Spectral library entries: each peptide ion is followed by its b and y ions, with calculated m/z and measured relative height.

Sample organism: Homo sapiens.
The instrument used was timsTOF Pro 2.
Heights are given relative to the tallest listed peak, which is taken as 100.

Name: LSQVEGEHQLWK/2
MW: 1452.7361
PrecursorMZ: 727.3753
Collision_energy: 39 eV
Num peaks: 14
329.182 61 b(3)
333.192 38 y(2)
446.276 43 y(3)
557.293 20 b(5)
574.335 46 y(4)
711.394 42 y(5)
840.436 46 y(6)
880.416 36 b(8)
897.458 29 y(7)
1008.474 49 b(9)
1026.500 55 y(8)
1121.559 29 b(10)
1125.569 100 y(9)
1340.659 18 y(11)

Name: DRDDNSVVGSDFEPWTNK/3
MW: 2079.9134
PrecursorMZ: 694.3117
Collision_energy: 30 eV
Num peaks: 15
362.203 98 y(3)
590.767 96 y(10)++
616.232 60 b(5)
640.301 100 y(11)++
645.336 91 y(5)
689.836 92 y(12)++
703.264 89 b(6)
802.333 48 b(7)
901.401 23 b(8)
921.446 67 y(7)
958.422 22 b(9)
1036.473 40 y(8)
1160.481 76 b(11)
1180.527 88 y(10)
1279.595 95 y(11)

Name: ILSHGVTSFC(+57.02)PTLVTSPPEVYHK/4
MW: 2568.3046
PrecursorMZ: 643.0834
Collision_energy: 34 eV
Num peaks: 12
435.229 91 y(7)++
447.235 69 y(3)
675.346 89 y(5)
708.404 80 b(7)
734.396 100 y(13)++
772.399 47 y(6)
795.436 10 b(8)
869.452 51 y(7)
942.504 88 b(9)
1057.531 69 y(9)
1102.535 51 b(10)
1156.600 85 y(10)

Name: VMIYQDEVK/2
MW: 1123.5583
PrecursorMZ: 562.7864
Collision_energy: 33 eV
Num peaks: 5
490.251 34 y(4)
618.309 39 y(5)
781.373 67 y(6)
894.457 100 y(7)
1025.497 31 y(8)

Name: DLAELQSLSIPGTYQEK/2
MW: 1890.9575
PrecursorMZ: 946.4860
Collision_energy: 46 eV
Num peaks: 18
404.214 21 y(3)
429.198 29 b(4)
542.282 10 b(5)
567.277 28 y(4)
668.325 23 y(5)
670.341 17 b(6)
725.346 17 y(6)
757.373 33 b(7)
822.399 100 y(7)
870.457 31 b(8)
935.483 23 y(8)
957.489 31 b(9)
1022.515 37 y(9)
1135.599 14 y(10)
1222.631 21 y(11)
1350.690 11 y(12)
1463.774 17 y(13)
1592.817 19 y(14)